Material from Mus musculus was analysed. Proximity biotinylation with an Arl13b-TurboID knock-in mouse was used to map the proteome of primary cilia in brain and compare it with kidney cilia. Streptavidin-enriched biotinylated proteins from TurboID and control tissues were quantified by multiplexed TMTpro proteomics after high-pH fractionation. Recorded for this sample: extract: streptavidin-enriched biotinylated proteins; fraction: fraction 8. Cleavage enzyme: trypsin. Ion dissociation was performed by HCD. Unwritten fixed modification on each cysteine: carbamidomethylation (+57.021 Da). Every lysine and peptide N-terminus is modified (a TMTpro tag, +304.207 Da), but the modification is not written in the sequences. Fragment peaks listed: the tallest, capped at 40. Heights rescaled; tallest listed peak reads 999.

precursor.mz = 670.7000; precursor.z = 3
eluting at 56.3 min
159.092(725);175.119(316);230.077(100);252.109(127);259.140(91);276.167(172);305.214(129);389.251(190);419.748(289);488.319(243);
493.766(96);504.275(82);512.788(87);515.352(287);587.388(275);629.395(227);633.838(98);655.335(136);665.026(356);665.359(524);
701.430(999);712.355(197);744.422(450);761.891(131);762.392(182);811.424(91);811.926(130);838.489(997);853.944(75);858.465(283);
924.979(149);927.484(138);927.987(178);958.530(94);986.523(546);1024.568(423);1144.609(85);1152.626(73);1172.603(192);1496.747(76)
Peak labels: [(175.119, "y1 +R"), (276.167, "y2 +T"), (389.251, "y3 +I"), (488.319, "y4 +V"), (587.388, "y5 +V"), (701.430, "y6 +N"), (838.489, "y7 +H"), (419.748, "y7++"), (1024.568, "y8 +W"), (512.788, "y8++"), (1152.626, "y9 +Q"), (633.838, "y10++ +N"), (515.352, "b2 +PL"), (629.395, "b3 +N"), (744.422, "b4 +D"), (858.465, "b5 +N"), (986.523, "b6 +Q"), (1172.603, "b7 +W"), (655.335, "b8++ +H"), (712.355, "b9++ +N"), (761.891, "b10++ +V"), (811.424, "b11++ +V"), (259.140, "y2-NH3"), (504.275, "y8-NH3++"), (958.530, "a6"), (1144.609, "a7"), (665.026, "prec-NH3+++"), (230.077, "internal ND"), (252.109, "internal HN"), (159.092, "Imm-W"), (305.214, "intact tag"), (665.359, "prec-NH3+++ M+1"), (762.392, "b10++ M+1"), (811.926, "b11++ M+1")]
Call: PLNDNQWHNVVITR (0.99)
Modified residues: only the fixed ones | Molecular formula: C83[13C]7H141N25[15N]2O25 | Calculated mass: 2009.0767 Da | Error: +0.7 ppm | Precursor neutral mass: 2009.078 Da | Order not shown by the fragments: P1-L2